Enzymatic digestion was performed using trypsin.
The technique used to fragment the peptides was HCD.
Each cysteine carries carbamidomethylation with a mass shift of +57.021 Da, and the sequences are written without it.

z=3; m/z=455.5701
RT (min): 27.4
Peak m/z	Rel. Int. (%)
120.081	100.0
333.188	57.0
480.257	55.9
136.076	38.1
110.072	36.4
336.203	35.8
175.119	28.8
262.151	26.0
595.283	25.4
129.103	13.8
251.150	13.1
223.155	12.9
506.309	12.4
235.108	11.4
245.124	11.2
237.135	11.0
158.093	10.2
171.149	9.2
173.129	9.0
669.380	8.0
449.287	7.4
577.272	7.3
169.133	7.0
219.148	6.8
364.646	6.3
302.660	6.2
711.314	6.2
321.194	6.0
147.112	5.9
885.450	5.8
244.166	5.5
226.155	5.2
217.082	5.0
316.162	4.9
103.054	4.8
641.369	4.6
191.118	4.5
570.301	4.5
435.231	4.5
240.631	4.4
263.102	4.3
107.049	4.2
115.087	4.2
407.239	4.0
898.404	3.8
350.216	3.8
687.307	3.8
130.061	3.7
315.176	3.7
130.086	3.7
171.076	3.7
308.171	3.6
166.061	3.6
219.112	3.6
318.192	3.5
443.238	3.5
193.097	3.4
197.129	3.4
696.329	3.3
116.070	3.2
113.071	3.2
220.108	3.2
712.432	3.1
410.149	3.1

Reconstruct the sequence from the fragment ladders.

The precursor appears at m/z 455.5701 with charge 3+; its neutral mass is 1363.688 Da.

Reading the y ions from the C-terminus, with water plus a proton (19.018) as the start:
y1 175.119: +156.101 = R
y2 262.151: +87.032 = S
y3 333.188: +71.037 = A
y4 480.257: +147.069 = F
y5 595.283: +115.026 = D
y6 696.329: +101.046 = T
Subtract the last y ion from the whole peptide (MH+): 668.37 = an open gap

b series, read from the N-terminus, beginning at a proton (1.007):
b ion 336.203: +335.196 = an open gap
b ion 449.287: +113.084 = L/I
b ion 506.309: +57.022 = G
b ion 885.450: +379.141 = an open gap

The complement of y 696.329 lies 163.07 from b 506.309: Y

These steps get as far as (335.196 Da)LGYTDFASR, leaving the gaps open. Any L could be I.

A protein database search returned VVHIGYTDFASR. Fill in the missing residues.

335.196 = VVH (calculated 335.196)
Total: 1363.688 Da calculated, 1363.688 Da from the precursor.

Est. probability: 0.98
Fragment assignments:
175.119  y1
262.151  y2
333.188  y3
480.257  y4
240.631  y4 2+
595.283  y5
696.329  y6
336.203  b3
449.287  b4
506.309  b5
885.450  b8
158.093  y1-NH3
245.124  y2-NH3
315.176  y3-H2O
316.162  y3-NH3
577.272  y5-H2O
898.404  y8-H2O
318.192  b3-H2O
171.149  a2
191.118  FA-CO internal
217.082  TD internal
219.112  FA internal
223.155  HI-CO internal
235.108  DF-CO internal
237.135  VH internal
251.150  HI internal
263.102  DF internal
308.171  HIG internal
350.216  VHI internal
407.239  VHIG internal
110.072  H immonium
120.081  F immonium
136.076  Y immonium